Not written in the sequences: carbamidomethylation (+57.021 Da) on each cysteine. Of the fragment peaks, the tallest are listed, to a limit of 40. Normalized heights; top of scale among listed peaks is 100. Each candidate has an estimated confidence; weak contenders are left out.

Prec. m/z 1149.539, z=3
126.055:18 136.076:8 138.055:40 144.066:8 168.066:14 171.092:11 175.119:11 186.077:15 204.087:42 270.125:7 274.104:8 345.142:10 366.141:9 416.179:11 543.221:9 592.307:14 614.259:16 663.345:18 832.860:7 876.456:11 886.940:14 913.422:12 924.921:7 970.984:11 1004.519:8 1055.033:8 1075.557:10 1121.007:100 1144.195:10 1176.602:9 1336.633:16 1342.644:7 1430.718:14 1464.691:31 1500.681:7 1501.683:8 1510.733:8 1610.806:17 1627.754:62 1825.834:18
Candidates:
#1 RHLAVCTCPSGHN[+0.9840]GDALVNCYESQSVVASTR	doubtful, 20%
#2 RHLAVCTCPSGHNGDALVNCYESQSVVASTR isolated at M+1	doubtful, 10%
The extra dalton could be deamidation or an isotope peak.
Observed mass: 3445.595 Da
Annotated peaks, assuming the first:
126.055 18 none
136.076 8 immonium Y
138.055 40 none
144.066 8 none
168.066 14 none
171.092 11 none
175.119 11 y1
186.077 15 none
204.087 42 none
270.125 7 none
274.104 8 none
345.142 10 none
366.141 9 none
416.179 11 none
543.221 9 none
592.307 14 none
614.259 16 none
663.345 18 none
832.860 7 none
876.456 11 none
886.940 14 none
913.422 12 none
924.921 7 none
970.984 11 none
1004.519 8 none
1055.033 8 none
1075.557 10 none
1121.007 100 none
1144.195 10 none
1176.602 9 none
1336.633 16 none
1342.644 7 none
1430.718 14 none
1464.691 31 none
1500.681 7 y13
1501.683 8 y13 isotope
1510.733 8 none
1610.806 17 none
1627.754 62 b30-18^2+
1825.834 18 none

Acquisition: The sample analysed here came from Bombyx mori. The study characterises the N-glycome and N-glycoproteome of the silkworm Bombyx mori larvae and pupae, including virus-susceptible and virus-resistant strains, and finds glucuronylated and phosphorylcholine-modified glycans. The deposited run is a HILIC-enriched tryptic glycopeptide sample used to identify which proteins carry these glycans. Sample conditions: extract: HILIC glycopeptide enrichment, trypsin in-solution digest. The protein sample was treated with trypsin for digestion. Instrument: Q Exactive HF, HCD.